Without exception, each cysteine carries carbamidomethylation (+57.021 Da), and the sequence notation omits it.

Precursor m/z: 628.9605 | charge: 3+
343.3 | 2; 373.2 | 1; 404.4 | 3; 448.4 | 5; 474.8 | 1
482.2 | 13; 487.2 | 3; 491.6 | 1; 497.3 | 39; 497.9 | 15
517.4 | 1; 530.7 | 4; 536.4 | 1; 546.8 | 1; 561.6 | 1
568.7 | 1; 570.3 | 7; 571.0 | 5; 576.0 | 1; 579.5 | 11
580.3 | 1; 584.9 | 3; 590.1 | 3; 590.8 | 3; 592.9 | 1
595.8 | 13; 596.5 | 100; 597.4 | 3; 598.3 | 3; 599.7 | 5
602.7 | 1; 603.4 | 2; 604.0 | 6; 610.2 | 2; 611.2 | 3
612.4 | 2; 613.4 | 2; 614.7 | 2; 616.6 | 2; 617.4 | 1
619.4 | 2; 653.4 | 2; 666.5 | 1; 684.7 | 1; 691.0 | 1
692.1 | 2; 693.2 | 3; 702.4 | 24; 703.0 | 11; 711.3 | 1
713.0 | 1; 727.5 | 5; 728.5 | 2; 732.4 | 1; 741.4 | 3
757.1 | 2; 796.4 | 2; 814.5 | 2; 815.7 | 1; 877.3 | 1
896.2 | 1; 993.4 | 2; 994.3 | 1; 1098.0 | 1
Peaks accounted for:
ion	m/z
y4	404.4
y7	727.5
y8	814.5
y11^2	570.3
y13^2	702.4
b5	482.2
b14^2	741.4
b10-H3PO4^2	487.2
b11-H3PO4^2	530.7
b12-H3PO4^2 or b6	579.5
p-H3PO4^3	596.5
y7 13C	728.5
y8 13C	815.7
Leading candidate: AHGTDPS[Phospho]PPMSPILGATR (prob. 80%); alternatively AHGTDPSPPMS[Phospho]PILGATR (prob. 10%)
The fragments leave the site open.
Measured neutral mass: 1883.860 Da

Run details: The material is from Arabidopsis thaliana. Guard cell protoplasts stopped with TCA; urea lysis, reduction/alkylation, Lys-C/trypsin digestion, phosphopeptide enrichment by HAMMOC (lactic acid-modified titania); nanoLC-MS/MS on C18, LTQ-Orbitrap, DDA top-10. Conditions of this sample: material: guard cell protoplasts; extract: phosphopeptides (HAMMOC enrichment). Proteins were cut into peptides with trypsin. Source instrument: LTQ Orbitrap. Expect fragment mass errors of up to 0.5 m/z.